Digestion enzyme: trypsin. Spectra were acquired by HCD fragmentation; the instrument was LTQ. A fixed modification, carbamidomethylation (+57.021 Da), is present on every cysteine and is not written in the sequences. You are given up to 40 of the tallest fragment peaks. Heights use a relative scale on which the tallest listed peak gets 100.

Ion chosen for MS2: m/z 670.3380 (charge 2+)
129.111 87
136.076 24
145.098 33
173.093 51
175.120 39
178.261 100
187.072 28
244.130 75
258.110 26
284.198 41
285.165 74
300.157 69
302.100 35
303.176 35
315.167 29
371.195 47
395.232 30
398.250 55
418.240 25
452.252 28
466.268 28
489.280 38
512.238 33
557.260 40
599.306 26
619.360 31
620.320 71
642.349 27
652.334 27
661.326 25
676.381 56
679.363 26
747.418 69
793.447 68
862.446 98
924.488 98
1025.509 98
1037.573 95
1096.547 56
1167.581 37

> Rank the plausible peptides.
TAAAYDAGPISFR 0.99

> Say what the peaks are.
m/z 136.08: immonium Y
m/z 145.10: a2
m/z 173.09: b2
m/z 175.12: y1
m/z 244.13: b3
m/z 315.17: b4
m/z 619.36: y5
m/z 676.38: y6
m/z 747.42: y7
m/z 862.45: y8
m/z 1025.51: y9
m/z 1096.55: y10
m/z 1167.58: y11